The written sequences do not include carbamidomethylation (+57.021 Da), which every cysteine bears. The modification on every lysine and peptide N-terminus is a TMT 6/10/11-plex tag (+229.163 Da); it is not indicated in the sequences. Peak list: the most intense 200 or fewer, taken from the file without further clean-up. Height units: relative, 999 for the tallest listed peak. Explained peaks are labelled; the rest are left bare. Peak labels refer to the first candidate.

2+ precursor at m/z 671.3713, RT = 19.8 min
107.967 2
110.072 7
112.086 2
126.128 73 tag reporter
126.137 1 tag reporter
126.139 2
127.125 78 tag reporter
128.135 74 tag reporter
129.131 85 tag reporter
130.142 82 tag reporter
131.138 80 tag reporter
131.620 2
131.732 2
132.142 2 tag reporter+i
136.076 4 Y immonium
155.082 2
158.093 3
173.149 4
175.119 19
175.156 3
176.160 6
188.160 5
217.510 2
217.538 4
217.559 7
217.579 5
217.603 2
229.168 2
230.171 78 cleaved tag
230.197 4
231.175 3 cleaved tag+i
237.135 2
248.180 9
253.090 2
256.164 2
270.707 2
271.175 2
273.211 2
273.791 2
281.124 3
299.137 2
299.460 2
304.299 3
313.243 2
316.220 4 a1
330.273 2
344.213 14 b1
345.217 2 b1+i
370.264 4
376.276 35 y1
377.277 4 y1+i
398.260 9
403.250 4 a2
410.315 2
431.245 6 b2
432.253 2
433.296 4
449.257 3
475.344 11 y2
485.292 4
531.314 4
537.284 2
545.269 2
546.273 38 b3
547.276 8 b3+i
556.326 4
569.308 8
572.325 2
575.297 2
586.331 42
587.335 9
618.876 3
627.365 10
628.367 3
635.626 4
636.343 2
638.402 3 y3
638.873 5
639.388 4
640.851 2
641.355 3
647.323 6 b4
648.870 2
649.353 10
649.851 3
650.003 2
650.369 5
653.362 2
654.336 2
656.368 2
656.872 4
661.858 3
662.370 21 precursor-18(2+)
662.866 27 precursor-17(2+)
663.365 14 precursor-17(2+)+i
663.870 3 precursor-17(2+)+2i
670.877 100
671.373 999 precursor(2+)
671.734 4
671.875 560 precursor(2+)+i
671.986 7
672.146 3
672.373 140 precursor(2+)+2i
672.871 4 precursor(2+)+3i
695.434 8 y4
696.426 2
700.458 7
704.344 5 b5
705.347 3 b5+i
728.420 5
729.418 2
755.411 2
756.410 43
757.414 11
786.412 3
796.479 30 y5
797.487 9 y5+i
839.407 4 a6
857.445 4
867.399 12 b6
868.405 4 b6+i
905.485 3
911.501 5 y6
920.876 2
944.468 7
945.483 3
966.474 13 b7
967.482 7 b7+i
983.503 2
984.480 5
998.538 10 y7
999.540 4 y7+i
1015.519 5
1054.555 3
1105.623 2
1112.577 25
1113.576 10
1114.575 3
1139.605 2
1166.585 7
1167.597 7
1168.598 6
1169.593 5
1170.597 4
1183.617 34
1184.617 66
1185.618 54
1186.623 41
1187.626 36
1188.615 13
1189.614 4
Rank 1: NSDTGYVK
P(correct): 0.90
Modified residues: only the fixed ones; Formula: C53[13C]8H98N12[15N]2O19; Calculated monoisotopic mass: 1340.7342 Da; Error: -4.6 ppm; Explained intensity: 76%; Bond coverage: 7 of 7; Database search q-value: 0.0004; Source protein: DCC-interacting protein 13-beta (Appl2, B4F779); Residues: 419-426; Species: Rattus norvegicus; Precursor neutral mass: 1340.728 Da; Residues the ladder does not order: none

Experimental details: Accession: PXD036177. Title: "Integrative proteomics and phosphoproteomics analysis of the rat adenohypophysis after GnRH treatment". Species of origin: Rattus norvegicus. Experimental condition: material: adenohypophysis; multiplexed conditions: negative control and GnRH (gonadorelin) treated. Proteins were proteolysed with trypsin. These are HCD spectra acquired on Q Exactive HF.